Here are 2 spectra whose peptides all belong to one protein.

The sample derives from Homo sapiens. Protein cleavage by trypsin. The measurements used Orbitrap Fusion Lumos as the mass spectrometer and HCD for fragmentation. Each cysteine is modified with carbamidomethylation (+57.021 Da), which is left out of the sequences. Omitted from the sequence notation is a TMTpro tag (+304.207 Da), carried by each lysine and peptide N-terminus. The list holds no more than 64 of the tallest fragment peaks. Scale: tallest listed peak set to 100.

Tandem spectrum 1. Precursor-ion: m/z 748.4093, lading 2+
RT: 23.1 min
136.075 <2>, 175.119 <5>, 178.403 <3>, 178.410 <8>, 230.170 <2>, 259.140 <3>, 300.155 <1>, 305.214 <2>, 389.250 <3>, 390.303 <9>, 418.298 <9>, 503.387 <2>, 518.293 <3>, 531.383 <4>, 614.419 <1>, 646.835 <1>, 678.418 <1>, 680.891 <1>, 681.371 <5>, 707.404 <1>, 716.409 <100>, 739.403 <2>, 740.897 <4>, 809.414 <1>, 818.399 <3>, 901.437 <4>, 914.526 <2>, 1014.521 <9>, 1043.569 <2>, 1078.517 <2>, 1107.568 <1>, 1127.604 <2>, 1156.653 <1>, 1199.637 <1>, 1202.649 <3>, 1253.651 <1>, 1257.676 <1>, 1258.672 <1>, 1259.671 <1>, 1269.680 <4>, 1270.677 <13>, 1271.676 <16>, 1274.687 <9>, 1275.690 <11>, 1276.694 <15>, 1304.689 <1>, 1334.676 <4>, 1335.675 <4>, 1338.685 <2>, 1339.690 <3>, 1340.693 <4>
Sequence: ILM(ox)GNEELTR
How sure: confident
Marked peaks: 175.119 y_1+; 259.140 y_2-NH3+; 305.214 intact tag; 389.250 y_3+; 390.303 a_1+; 418.298 b_1+; 503.387 a_2+; 518.293 y_4+; 531.383 b_2+; 614.419 b_3-CH4SO+; 678.418 b_3+; 716.409 parent-CH4SO++; 739.403 parent-H2O++; 818.399 y_7+; 901.437 y_8-CH4SO+; 914.526 b_6-CH4SO+; 1014.521 y_9-CH4SO+; 1043.569 b_7-CH4SO+; 1078.517 y_9+; 1107.568 b_7+; 1156.653 b_8-CH4SO+; 1202.649 b_8-H2O+

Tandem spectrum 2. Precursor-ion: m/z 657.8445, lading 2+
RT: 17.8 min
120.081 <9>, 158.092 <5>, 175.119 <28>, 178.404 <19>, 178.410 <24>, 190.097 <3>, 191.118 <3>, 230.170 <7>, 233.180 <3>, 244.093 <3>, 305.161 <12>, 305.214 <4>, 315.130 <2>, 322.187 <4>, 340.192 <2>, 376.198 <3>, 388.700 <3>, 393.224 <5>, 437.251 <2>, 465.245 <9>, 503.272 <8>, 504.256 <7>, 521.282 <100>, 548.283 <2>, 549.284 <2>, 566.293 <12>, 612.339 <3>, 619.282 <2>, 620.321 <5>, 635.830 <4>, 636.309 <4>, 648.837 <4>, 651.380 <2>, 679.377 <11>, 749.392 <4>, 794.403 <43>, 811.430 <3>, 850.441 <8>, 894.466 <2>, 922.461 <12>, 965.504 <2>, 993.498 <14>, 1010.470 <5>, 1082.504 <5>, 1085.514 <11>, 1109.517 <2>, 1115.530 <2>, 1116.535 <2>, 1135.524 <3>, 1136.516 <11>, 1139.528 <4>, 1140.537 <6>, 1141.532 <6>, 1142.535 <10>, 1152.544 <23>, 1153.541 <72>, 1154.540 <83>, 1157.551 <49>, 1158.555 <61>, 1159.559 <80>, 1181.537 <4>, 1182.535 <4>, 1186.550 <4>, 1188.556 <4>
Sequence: CTLDQAFR
How sure: confident
Marked peaks: 120.081 immonium F; 158.092 y_1-NH3+; 175.119 y_1+; 305.161 y_2-NH3+; 305.214 intact tag; 315.130 int DQA; 322.187 y_2+; 376.198 y_3-NH3+; 393.224 y_3+; 437.251 a_1+; 465.245 b_1+; 503.272 y_4-H2O+; 504.256 y_4-NH3+; 521.282 y_4+; 548.283 b_2-H2O+; 566.293 b_2+; 619.282 y_5-NH3+; 636.309 y_5+; 648.837 parent-H2O++; 651.380 a_3+; 679.377 b_3+; 749.392 y_6+; 794.403 b_4+; 850.441 y_7+; 894.466 a_5+; 922.461 b_5+; 965.504 a_6+; 993.498 b_6+

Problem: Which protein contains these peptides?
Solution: THO complex subunit 1 (THOC1, Q96FV9).

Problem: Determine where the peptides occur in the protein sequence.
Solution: CTLDQAFR (49-56), ILMGNEELTR (431-440).

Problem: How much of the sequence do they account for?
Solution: Residues covered: 18; residues in the protein: 657; coverage: 3%.